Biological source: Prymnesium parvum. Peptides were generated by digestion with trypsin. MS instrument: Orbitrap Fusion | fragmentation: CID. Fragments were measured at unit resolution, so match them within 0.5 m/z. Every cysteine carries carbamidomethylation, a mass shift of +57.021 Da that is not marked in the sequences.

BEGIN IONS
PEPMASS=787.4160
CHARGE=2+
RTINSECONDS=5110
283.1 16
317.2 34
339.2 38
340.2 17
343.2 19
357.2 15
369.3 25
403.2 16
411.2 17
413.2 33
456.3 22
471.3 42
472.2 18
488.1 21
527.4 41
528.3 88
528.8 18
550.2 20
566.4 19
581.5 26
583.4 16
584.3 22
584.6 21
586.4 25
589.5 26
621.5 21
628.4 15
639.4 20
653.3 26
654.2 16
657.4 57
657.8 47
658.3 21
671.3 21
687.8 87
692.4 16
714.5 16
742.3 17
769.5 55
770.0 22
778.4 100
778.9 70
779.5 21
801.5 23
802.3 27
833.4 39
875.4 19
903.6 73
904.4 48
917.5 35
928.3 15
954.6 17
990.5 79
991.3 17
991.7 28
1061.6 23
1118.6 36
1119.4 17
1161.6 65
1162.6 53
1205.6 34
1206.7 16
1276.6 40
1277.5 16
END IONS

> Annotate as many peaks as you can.
369.3 is b4 | 403.2 is y3 | 456.3 is b5 | 550.2 is y4 | 566.4 is b7-H2O | 584.3 is b7 | 653.3 is b8-H2O | 671.3 is b8 | 692.4 is y6 | 778.4 is precursor-H2O++ | 903.6 is y8 | 904.4 is y8 M+1 | 990.5 is y9 | 991.3 is y9 M+1 | 1061.6 is y10 | 1118.6 is y11 | 1119.4 is y11 M+1 | 1205.6 is y12 | 1206.7 is y12 M+1 | 1276.6 is y13 | 1277.5 is y13 M+1

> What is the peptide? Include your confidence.
ALLASGASPNAAFLDR
Estimated confidence: very strong

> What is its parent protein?
Uncharacterized protein (AB1Y20_022719, A0AB34JH48), residues 195 to 210.

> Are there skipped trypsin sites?
No site was missed.